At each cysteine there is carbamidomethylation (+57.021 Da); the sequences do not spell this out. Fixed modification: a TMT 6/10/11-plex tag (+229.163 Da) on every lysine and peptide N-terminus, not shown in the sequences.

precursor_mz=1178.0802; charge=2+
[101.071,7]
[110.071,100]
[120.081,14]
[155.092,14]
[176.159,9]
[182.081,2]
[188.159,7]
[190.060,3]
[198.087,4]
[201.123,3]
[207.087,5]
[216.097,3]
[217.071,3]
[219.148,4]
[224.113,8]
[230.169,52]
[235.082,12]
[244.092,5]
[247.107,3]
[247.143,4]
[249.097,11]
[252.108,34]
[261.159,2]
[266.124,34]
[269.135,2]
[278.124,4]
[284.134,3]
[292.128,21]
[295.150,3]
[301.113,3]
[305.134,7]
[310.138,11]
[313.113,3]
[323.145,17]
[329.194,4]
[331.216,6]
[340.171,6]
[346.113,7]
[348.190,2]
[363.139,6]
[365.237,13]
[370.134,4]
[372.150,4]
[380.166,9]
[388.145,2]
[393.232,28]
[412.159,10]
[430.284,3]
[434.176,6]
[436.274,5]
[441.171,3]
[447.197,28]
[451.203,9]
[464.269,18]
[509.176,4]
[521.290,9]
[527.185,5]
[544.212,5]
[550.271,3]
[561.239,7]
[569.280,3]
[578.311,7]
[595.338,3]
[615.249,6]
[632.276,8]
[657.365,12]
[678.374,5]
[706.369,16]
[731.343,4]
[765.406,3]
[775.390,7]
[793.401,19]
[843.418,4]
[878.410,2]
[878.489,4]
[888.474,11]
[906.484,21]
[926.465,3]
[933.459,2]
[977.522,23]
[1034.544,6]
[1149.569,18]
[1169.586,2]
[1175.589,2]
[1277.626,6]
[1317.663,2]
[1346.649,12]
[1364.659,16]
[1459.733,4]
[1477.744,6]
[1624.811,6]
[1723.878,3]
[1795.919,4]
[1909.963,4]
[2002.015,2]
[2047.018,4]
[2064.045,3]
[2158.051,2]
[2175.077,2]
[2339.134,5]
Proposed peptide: YAGGQSLAGDQSLFVANHQY
Confidence: high, 99%
Close rivals: nothing close
Modified residues: only the fixed ones | Formula: C102[13C]4H156N27[15N]O33 | Calculated monoisotopic mass: 2354.1494 Da | Matched intensity: 76% | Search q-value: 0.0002 | Precursor neutral mass: 2354.146 Da | Residues whose order the peaks leave open: none
Fragment annotation: 101.071 is imm(Q), 110.071 is imm(H), 120.081 is imm(F), 182.081 is y1, 198.087 is QS-H2O internal, 201.123 is SL internal, 216.097 is QS internal, 219.148 is FV-CO internal, 224.113 is NH-CO internal, 230.169 is tag ion, 244.092 is DQ internal, 247.143 is FV internal, 252.108 is NH internal, 261.159 is LF internal, 266.124 is HQ internal, 292.128 is y2-H2O, 301.113 is GDQ internal, 310.138 is y2, 323.145 is ANH internal, 348.190 is SLF internal, 365.237 is a1, 372.150 is AGDQ internal, 380.166 is NHQ internal, 388.145 is GDQS internal, 393.232 is b1, 436.274 is a2, 447.197 is y3, 451.203 is ANHQ internal, 464.269 is b2, 521.290 is b3, 544.212 is y4-NH3, 561.239 is y4, 578.311 is b4, 615.249 is y5-NH3, 632.276 is y5, 678.374 is a5, 706.369 is b5, 731.343 is y6, 765.406 is a6, 775.390 is b6-H2O, 793.401 is b6, 878.410 is y7, 878.489 is a7, 888.474 is b7-H2O, 906.484 is b7, 977.522 is b8, 1034.544 is b9, 1149.569 is b10, 1277.626 is b11, 1346.649 is b12-H2O, 1364.659 is b12, 1459.733 is b13-H2O, 1477.744 is b13, 1624.811 is b14, 1723.878 is b15

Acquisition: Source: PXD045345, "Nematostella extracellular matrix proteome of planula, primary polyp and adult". The sample was obtained from Nematostella vectensis. The digestion used trypsin. The instrument was Q Exactive.